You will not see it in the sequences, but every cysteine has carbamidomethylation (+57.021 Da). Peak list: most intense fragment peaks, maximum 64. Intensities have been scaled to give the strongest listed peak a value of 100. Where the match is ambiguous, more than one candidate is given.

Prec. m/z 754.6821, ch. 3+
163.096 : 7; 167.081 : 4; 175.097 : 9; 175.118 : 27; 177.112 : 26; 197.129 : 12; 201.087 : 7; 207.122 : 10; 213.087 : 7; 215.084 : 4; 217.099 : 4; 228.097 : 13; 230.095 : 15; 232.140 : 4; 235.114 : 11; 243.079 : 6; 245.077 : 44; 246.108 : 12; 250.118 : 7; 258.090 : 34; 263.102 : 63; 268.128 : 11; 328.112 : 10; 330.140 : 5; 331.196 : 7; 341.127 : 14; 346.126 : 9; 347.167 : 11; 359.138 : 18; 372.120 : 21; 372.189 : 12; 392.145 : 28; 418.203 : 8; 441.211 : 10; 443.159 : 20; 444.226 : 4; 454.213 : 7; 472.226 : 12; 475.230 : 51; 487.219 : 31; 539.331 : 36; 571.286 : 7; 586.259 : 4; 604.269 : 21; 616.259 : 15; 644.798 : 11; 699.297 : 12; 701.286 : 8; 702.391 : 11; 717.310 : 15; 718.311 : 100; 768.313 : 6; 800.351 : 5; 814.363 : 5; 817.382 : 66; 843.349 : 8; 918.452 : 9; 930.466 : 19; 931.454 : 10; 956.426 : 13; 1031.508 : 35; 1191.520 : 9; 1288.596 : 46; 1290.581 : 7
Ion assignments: 718.311 y7, 817.382 y8, 263.102 int(FD), 475.230 y5, 1288.596 y12, 245.077 int(DE), 1031.508 y10, 258.090 int(PC), 487.219 b4, 392.145 int(FDE), 175.118 y1, 604.269 y6, 930.466 y9, 359.138 int(PCT), 717.310 b6, 230.095 int(PC-28), 616.259 b5, 341.127 int(PCT-18), 956.426 b9-18, 228.097 int(TSG-18), 197.129 a2, 372.189 b3, 699.297 b6-18, 246.108 int(TSG), 644.798 y12(2+), 347.167 y3, 328.112 int(DET-18), 346.126 int(DET), 418.203 y4, 843.349 b8-18, 701.286 y7-17, 571.286 int(PCTLV), 330.140 y3-17, 800.351 y8-17, 586.259 y6-18
Suggested sequence: [-17.0265]-QIFDETSGLPCTLVNEGAGDR
Confidence: near certain, 99%
Mods: cyclisation to pyroglutamate on the N-terminus
Calculated mass: 2261.0270 Da
Precursor error: -1.1 ppm
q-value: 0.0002
Protein match: 6-phosphogluconolactonase (BJF96_g4411, A0A2J8CYH1)
Residues: 219-239
Residues the ladder does not order: Q1-F3, S7-L9, P10-C11, G19-D20

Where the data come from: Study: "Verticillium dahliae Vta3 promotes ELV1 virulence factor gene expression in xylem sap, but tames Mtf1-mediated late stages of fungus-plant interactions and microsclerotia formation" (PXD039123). The sample is from Verticillium dahliae JR2. Sample conditions: strain: JR2; material: mycelium; medium: potato dextrose medium; time: 5 days growth; extract: GFP-Trap pull-down eluate. Protein digestion was performed with trypsin. Note that the instrument was Q Exactive HF. These are deconvoluted peaks, so an ion of higher charge, the precursor included, can appear at its 1+ m/z.